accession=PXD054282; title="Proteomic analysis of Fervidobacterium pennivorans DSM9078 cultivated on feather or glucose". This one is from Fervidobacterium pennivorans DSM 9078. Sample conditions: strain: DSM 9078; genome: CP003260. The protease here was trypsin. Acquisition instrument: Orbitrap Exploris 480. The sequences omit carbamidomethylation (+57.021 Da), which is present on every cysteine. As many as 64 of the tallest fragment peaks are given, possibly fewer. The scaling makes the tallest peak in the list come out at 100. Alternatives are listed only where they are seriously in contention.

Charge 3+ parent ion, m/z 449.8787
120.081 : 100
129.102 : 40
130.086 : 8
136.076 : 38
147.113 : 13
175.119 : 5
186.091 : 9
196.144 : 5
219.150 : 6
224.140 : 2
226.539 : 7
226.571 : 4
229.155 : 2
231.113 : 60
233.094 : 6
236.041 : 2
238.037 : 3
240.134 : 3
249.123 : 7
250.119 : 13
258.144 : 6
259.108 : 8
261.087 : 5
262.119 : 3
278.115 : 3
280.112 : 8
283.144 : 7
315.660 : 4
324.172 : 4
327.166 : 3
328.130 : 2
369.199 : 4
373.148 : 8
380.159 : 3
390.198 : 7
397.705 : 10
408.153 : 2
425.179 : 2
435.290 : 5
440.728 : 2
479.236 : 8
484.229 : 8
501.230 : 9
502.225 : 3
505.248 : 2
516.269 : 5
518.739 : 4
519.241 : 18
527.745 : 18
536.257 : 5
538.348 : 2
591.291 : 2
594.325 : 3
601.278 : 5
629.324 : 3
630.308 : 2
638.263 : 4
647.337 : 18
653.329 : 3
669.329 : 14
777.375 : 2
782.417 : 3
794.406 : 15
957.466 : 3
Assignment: EFNYFKENEK
Chance of being right: 0.99
PTMs: none | Explained intensity: 62% | Bonds covered: 7 of 9 | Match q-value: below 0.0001 | Protein: ABC-type dipeptide transport system, periplasmic component (Ferpe_1837, H9UEE5) | Location: 279-288 | Species: Fervidobacterium pennivorans | Order not shown by the fragments: E1-F2, N8-E9
Peaks accounted for: {"120.08": "Imm-F", "129.10": "y1-H2O", "136.08": "Imm-Y", "647.34": "y5", "519.24": "y4", "794.41": "y6", "147.11": "y1", "250.12": "int NY-CO", "397.71": "y6++", "501.23": "y4-H2O", "373.15": "b3-H2O", "479.24": "y7++", "259.11": "b2-H2O", "130.09": "y1-NH3", "249.12": "a2", "390.20": "y3", "258.14": "y2-H2O", "536.26": "y8++", "601.28": "y9-NH3++", "324.17": "y5++", "315.66": "y5-NH3++", "629.32": "y5-H2O", "278.12": "int NY", "957.47": "y7", "262.12": "int FN", "630.31": "y5-NH3", "777.38": "y6-NH3", "425.18": "int FNY"}